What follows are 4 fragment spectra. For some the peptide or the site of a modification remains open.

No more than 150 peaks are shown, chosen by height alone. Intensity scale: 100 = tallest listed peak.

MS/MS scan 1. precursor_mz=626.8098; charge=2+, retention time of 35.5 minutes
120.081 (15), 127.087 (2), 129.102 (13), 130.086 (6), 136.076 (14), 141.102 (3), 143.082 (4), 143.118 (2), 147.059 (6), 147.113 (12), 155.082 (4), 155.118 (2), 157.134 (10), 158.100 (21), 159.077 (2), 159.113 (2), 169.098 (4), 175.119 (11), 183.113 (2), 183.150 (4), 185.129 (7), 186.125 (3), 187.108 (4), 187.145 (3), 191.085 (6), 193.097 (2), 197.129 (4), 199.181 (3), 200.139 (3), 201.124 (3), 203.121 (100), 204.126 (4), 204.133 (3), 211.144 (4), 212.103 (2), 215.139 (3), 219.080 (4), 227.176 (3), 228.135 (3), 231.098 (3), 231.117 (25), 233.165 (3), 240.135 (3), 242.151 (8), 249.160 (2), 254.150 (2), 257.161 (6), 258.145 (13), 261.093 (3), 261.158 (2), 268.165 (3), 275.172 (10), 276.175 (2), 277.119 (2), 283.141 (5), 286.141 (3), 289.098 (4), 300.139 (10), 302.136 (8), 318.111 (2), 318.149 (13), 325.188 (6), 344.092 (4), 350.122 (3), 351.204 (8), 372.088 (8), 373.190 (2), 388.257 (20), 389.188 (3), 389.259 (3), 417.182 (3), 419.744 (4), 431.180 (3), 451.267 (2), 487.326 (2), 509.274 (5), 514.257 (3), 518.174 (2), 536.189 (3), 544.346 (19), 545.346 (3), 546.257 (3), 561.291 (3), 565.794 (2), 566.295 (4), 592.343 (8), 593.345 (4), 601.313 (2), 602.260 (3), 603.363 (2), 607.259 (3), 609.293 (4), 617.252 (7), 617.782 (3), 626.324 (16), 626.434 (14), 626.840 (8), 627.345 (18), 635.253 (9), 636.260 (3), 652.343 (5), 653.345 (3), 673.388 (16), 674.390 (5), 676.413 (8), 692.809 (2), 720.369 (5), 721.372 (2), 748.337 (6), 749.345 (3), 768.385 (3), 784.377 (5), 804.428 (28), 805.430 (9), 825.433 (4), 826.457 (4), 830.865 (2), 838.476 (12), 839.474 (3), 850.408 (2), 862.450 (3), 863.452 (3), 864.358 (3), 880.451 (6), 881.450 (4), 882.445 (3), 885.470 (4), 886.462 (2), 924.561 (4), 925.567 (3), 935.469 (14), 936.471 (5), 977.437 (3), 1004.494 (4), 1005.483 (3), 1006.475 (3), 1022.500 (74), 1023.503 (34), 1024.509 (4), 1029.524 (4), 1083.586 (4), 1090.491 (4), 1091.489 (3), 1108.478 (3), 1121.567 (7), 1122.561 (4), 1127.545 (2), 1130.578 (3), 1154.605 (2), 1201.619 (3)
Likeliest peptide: MVSMMEGVIQK
Reliability: 99%
Also possible: none
Mods: none
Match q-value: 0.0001
Taxon: Homo sapiens
Interpreted peaks:
147.113 → y1
275.172 → y2
388.257 → y3
487.326 → y4
544.346 → y5
673.388 → y6
804.428 → y7
935.469 → y8
1022.500 → y9
1121.567 → y10
561.291 → y10++
231.117 → b2
318.149 → b3
129.102 → y1-H2O
130.086 → y1-NH3
257.161 → y2-H2O
258.145 → y2-NH3
1004.494 → y9-H2O
1005.483 → y9-NH3
300.139 → b3-H2O
431.180 → b4-H2O
203.121 → a2
159.113 → VS-CO internal
169.098 → VS-H2O internal
187.108 → VS internal
191.085 → SM-CO internal
219.080 → SM internal
242.151 → IQ internal
261.093 → ME internal
286.141 → EGV internal
318.111 → MEG internal
350.122 → SMM internal
417.182 → MEGV internal
204.126 → a2 13C
276.175 → y2 13C
389.259 → y3 13C
545.346 → y5 13C
674.390 → y6 13C
805.430 → y7 13C
936.471 → y8 13C
1023.503 → y9 13C
1024.509 → y9 13C2

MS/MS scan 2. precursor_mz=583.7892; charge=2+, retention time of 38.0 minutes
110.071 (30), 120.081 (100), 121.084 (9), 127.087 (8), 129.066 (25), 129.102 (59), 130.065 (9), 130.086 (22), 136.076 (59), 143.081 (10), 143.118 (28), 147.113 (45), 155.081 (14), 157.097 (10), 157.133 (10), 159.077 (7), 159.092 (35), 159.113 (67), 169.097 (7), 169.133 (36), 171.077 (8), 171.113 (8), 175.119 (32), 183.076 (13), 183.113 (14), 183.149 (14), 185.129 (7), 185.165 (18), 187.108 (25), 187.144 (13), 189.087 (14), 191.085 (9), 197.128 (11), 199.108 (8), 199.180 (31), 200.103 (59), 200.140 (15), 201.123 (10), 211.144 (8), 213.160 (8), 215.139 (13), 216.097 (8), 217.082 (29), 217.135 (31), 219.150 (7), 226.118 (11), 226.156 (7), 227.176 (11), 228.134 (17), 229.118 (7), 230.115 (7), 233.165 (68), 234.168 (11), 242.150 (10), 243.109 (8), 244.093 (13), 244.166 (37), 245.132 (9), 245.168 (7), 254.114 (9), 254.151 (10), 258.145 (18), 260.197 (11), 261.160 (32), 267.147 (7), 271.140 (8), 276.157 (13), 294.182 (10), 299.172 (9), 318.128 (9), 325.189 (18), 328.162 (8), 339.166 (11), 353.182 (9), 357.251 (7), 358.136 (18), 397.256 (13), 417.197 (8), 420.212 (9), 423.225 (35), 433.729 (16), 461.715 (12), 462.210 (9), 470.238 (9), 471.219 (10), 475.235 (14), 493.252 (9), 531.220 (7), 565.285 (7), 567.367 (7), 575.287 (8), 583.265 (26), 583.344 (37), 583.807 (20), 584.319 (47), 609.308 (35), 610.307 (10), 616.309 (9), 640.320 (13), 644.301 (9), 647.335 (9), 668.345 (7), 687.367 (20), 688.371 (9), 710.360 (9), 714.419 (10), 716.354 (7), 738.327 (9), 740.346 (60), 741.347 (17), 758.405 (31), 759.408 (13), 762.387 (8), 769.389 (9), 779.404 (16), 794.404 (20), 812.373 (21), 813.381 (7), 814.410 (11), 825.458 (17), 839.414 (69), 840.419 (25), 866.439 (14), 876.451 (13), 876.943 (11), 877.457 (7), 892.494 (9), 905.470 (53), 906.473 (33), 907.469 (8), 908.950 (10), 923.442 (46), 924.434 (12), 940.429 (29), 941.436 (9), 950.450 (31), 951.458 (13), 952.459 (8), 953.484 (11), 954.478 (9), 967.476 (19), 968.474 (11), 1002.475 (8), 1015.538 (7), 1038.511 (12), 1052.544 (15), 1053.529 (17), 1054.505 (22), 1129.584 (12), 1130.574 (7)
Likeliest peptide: GAAQVMWFEK
Reliability: 99%
Also possible: none
Mods: none
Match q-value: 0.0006
Taxon: Homo sapiens
Interpreted peaks:
147.113 → y1
276.157 → y2
423.225 → y3
609.308 → y4
740.346 → y5
839.414 → y6
420.212 → y6++
967.476 → y7
1038.511 → y8
129.066 → b2
200.103 → b3
328.162 → b4
129.102 → y1-H2O
130.086 → y1-NH3
258.145 → y2-H2O
950.450 → y7-NH3
475.235 → y7-H2O++
271.140 → AAQ internal
299.172 → AQV internal
417.197 → VMW internal
120.081 → F immonium
159.092 → W immonium
121.084 → F immonium 13C
610.307 → y4 13C
741.347 → y5 13C
840.419 → y6 13C
951.458 → y7-NH3 13C
952.459 → y7-NH3 13C2
968.474 → y7 13C

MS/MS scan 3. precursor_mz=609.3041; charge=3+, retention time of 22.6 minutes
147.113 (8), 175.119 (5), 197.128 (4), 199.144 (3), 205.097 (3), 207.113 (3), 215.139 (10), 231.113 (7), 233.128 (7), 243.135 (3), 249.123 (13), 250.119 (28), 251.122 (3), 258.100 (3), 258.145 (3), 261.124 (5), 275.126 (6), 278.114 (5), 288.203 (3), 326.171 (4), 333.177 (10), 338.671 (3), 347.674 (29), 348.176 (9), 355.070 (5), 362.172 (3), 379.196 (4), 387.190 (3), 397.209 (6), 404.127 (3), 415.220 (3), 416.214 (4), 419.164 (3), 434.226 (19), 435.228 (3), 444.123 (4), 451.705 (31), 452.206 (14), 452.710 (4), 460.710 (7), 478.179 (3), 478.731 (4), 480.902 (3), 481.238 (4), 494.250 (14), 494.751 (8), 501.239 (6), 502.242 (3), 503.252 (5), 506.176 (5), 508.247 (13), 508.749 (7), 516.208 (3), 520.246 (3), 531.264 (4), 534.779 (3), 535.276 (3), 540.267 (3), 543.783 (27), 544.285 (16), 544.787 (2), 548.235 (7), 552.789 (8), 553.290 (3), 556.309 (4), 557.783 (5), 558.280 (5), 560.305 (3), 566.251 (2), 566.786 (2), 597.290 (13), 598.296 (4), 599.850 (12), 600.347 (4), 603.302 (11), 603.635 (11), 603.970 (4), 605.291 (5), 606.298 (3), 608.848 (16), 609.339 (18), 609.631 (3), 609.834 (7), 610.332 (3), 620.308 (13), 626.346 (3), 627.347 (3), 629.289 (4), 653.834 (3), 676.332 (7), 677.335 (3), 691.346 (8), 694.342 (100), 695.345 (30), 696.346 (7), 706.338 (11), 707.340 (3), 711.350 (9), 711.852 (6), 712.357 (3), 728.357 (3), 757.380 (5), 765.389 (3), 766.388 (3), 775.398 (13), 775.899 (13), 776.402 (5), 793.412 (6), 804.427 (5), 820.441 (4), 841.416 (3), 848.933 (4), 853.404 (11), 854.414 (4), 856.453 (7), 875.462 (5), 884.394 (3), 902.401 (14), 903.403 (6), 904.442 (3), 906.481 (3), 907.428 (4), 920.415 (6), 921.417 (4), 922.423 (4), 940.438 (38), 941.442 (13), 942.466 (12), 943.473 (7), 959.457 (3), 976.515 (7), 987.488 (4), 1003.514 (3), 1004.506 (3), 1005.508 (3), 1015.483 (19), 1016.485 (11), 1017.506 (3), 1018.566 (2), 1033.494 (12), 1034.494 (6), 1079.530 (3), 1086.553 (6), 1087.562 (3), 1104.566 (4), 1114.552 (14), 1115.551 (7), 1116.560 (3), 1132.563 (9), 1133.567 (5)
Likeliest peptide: EFKDREDLVPYTGEK
Reliability: 99%
Also possible: none
Mods: none
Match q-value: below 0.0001
Taxon: Homo sapiens
Interpreted peaks:
147.113 → y1
333.177 → y3
434.226 → y4
597.290 → y5
694.342 → y6
347.674 → y6++
793.412 → y7
397.209 → y7++
653.834 → y11++
711.350 → y12++
775.398 → y13++
848.933 → y14++
520.246 → b4
338.671 → b5++
920.415 → b7
460.710 → b7++
1033.494 → b8
1132.563 → b9
566.786 → b9++
258.145 → y2-H2O
416.214 → y4-H2O
1003.514 → y9-H2O
902.401 → b7-H2O
451.705 → b7-H2O++
1015.483 → b8-H2O
508.247 → b8-H2O++
1114.552 → b9-H2O
557.783 → b9-H2O++
249.123 → a2
1005.508 → a8
1104.566 → a9
603.302 → p-H2O+++
197.128 → VP internal
233.128 → PY-CO internal
261.124 → PY internal
362.172 → PYT internal
516.208 → DRED internal
548.235 → PYTGE internal
348.176 → y6++ 13C
435.228 → y4 13C
452.206 → b7-H2O++ 13C
452.710 → b7-H2O++ 13C2
508.749 → b8-H2O++ 13C
558.280 → b9-H2O++ 13C
598.296 → y5 13C
603.635 → p-H2O+++ 13C
603.970 → p-H2O+++ 13C2
695.345 → y6 13C
696.346 → y6 13C2
711.852 → y12++ 13C
712.357 → y12++ 13C2
775.899 → y13++ 13C
776.402 → y13++ 13C2
903.403 → b7-H2O 13C
921.417 → b7 13C
922.423 → b7 13C2
1016.485 → b8-H2O 13C
1034.494 → b8 13C
1115.551 → b9-H2O 13C
1116.560 → b9-H2O 13C2
1133.567 → b9 13C

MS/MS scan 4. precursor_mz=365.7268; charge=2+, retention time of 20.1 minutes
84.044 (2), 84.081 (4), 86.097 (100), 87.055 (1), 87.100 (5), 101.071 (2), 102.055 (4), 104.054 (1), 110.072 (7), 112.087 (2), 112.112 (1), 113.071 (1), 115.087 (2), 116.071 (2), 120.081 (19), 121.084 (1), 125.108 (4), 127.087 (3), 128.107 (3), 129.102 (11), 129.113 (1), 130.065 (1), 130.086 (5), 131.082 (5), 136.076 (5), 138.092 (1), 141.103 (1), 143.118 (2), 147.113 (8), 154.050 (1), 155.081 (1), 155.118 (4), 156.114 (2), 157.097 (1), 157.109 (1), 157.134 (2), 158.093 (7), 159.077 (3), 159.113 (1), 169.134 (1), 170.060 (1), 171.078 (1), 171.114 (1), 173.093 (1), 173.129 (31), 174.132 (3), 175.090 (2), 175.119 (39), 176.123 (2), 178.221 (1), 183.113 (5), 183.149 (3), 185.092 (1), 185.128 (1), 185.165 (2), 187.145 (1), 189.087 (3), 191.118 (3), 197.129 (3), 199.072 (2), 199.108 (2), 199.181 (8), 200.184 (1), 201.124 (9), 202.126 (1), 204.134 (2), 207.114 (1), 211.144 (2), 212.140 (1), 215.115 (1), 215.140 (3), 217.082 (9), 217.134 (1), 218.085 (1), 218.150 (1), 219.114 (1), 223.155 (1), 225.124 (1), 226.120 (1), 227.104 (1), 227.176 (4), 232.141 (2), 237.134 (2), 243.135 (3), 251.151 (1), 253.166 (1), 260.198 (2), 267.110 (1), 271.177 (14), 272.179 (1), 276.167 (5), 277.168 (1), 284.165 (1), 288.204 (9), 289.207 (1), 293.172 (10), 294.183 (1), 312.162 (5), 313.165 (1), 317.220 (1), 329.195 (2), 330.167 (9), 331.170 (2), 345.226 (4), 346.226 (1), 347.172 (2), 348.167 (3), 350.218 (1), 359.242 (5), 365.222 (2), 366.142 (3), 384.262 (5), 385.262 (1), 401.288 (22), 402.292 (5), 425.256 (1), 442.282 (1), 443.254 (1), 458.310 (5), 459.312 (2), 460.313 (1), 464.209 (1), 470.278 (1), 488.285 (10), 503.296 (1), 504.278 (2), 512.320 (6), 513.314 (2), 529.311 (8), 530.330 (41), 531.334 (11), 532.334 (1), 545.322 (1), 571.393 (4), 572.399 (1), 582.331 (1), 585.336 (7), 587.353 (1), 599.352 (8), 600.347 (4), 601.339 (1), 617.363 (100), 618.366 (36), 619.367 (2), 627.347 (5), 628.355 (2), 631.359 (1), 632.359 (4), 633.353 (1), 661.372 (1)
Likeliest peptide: no reliable match

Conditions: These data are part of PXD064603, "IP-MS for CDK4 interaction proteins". Organism(s): Homo sapiens. Flag immunoprecipitation-mass spectrometry was used to find proteins that interact with CDK4, seeking deubiquitinases that control CDK4 stability. HEK-293T cells were transfected with Flag-tagged CDK4 or an empty Flag vector and the anti-Flag pull-downs were compared. Conditions of this sample: strain: HEK-293T; material: cells; genotype: Flag empty vector; treatment: anti-Flag immunoprecipitation; time: 48 h after transfection; extract: Flag M2-agarose pull-down, SDS-PAGE. Protease for the digest: trypsin. Instrument = Orbitrap Fusion Lumos; fragmentation = HCD.